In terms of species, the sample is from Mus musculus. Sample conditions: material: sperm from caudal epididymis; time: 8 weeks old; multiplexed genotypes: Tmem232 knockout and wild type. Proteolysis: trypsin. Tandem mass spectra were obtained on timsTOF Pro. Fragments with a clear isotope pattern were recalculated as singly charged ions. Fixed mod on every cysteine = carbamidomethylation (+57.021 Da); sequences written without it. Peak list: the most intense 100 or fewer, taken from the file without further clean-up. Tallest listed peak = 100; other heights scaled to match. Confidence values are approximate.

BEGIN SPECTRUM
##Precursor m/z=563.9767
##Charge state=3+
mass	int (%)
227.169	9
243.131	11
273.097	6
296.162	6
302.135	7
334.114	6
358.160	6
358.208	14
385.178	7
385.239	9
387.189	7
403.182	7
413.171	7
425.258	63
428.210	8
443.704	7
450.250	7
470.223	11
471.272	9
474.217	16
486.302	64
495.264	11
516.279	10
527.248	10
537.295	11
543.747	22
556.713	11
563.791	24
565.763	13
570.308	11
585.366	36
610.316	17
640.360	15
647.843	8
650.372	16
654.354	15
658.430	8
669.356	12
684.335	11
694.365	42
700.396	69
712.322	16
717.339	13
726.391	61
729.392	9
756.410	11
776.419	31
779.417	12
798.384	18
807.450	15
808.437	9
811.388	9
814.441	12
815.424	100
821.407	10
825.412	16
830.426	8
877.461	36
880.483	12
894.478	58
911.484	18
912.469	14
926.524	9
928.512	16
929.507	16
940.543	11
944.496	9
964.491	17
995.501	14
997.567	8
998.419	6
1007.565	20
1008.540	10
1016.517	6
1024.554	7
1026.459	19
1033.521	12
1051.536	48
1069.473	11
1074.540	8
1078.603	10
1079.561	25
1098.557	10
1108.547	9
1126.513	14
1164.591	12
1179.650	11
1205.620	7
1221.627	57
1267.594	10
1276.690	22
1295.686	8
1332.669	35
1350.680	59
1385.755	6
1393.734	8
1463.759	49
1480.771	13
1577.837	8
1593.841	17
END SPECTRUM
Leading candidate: LLLEGISSTHVN(deam)HLR (confident, 98%)
Modified residues: deamidation on N12
Formula: C74H124N22O23
Calculated mass: 1688.9210 Da
Intensity explained: 24%
Bond coverage: 9 of 14
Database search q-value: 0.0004
Protein: Endophilin-B2 (Sh3glb2, Q8R3V5)
Position in protein: 237-251
Precursor neutral mass: 1688.908 Da
Ion assignments: 387.189 = int EGIS | 425.258 = y3 | 776.419 = y6 | 877.461 = y7 | 964.491 = y8 | 1033.521 = y9-H2O | 1051.536 = y9 | 1164.591 = y10 | 1221.627 = y11 | 1332.669 = y12-H2O | 1350.680 = y12 | 1463.759 = y13